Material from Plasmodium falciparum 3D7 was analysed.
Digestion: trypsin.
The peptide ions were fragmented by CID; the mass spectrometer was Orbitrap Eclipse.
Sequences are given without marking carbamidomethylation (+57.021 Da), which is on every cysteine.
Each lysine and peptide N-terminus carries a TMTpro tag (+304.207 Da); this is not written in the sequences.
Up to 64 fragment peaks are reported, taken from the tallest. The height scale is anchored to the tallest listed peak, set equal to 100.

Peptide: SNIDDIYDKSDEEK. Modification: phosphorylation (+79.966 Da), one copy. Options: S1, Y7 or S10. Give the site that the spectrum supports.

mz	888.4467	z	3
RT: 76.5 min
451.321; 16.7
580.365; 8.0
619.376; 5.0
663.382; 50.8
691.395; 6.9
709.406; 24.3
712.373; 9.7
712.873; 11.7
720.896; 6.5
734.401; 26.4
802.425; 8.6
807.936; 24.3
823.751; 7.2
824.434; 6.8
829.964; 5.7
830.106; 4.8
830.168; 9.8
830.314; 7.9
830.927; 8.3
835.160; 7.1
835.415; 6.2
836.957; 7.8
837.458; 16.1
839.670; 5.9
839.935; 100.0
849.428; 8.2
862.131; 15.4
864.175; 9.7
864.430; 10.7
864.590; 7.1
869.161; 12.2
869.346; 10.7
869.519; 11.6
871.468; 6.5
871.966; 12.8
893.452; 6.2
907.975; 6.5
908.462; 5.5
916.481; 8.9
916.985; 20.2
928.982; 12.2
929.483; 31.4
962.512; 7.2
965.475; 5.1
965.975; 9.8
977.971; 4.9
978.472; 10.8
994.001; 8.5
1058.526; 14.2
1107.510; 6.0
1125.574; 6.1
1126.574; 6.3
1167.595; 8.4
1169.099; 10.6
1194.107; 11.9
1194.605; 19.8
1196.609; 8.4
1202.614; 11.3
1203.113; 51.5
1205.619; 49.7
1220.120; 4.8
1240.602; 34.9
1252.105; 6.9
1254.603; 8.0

Result: site S10, SNIDDIYDKS(+79.97)DEEK. Checked against y6^2+ at 712.373, b9^2+ at 836.957 and b8 at 1240.602: S10 fits, no fit for Y7. Placement on S10 fits y6^2+ at 712.373, b4 at 734.401 and b8 at 1240.602; placement on S1 does not.

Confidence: high, 99%
Labelled peaks: 663.38 -> y6-98^2+ | 1240.60 -> b8 | 734.40 -> b4 | 709.41 -> y3 | 451.32 -> y1 | 871.97 -> b10-98^2+ isotope | 928.98 -> b11-98^2+ | 712.87 -> y6^2+ isotope | 978.47 -> b11^2+ isotope | 965.98 -> y10^2+ isotope | 712.37 -> y6^2+ | 916.48 -> y10-98^2+ | 802.43 -> y8-98^2+ | 849.43 -> b5 | 580.37 -> y2 | 836.96 -> b9^2+ | 962.51 -> b6 | 691.40 -> y3-18 | 824.43 -> y4 | 871.47 -> b10-98^2+ | 720.90 -> y7-98^2+ | 1126.57 -> b7 isotope | 893.45 -> y5-98 | 1125.57 -> b7 | 965.48 -> y10^2+ | 619.38 -> b3 | 977.97 -> b11^2+